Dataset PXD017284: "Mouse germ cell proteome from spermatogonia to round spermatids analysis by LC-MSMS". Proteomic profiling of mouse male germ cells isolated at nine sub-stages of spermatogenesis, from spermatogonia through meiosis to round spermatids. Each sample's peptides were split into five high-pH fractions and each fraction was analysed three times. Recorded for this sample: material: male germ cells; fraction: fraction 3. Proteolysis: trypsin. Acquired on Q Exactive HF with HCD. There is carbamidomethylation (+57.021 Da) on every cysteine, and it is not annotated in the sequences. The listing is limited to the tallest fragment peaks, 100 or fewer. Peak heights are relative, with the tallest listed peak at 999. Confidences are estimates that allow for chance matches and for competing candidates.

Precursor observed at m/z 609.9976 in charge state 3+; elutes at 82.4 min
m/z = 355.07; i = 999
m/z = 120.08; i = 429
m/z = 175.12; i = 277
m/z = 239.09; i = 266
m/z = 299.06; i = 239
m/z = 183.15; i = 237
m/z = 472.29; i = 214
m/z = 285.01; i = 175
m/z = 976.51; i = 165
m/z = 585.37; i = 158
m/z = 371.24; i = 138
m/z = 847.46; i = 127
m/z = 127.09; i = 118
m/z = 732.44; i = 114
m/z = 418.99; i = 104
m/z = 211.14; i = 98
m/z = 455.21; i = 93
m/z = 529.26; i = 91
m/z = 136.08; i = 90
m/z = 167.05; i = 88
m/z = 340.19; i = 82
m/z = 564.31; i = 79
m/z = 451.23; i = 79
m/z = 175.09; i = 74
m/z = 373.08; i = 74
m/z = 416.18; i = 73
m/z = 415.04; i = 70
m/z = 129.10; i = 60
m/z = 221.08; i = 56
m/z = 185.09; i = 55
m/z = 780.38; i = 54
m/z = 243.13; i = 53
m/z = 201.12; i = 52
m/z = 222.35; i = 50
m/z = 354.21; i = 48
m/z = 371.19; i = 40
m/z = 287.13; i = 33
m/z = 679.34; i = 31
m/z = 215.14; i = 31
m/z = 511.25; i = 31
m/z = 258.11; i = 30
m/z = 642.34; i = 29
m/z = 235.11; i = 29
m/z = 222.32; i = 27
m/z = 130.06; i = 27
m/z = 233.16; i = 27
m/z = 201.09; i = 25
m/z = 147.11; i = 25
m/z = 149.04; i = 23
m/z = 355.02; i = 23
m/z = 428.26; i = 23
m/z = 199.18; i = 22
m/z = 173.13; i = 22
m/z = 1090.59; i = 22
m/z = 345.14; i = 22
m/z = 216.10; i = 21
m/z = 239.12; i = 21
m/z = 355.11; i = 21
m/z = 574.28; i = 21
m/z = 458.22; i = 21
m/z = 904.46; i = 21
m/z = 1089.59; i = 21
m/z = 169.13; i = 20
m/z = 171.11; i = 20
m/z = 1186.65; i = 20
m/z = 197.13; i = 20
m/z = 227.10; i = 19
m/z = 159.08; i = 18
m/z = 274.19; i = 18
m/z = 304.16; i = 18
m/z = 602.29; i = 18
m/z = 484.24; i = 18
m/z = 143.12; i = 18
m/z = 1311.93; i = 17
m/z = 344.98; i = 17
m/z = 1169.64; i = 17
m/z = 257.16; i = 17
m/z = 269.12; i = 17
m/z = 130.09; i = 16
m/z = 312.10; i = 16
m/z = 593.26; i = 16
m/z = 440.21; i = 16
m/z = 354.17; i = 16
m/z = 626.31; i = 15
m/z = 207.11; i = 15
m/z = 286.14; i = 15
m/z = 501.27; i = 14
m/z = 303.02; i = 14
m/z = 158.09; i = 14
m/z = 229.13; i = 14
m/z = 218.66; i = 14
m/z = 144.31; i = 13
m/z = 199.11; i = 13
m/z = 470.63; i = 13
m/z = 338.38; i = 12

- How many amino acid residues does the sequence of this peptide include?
  16 residues.

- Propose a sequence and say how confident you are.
  ASQELIPIEDFITPVR 99%

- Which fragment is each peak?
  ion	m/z
immonium F	120.08
y1-NH3	158.09
b2	159.08
y1	175.12
y2-NH3	257.16
b3-H2O	269.12
y2	274.19
b3	287.13
internal PIE	340.19
internal SQE	345.14
y3-NH3	354.21
internal QEL	371.19
y3	371.24
b4	416.18
internal SQEL	458.22
y4	472.29
a5	501.27
b5-H2O	511.25
b5	529.26
y5	585.37
b6	642.34
y6	732.44
y7	847.46
y8	976.51
y9	1089.59
y9 iso1	1090.59
y10	1186.65

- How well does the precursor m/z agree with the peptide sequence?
  Since the calculated m/z is 609.9999, the error works out to -3.7 ppm.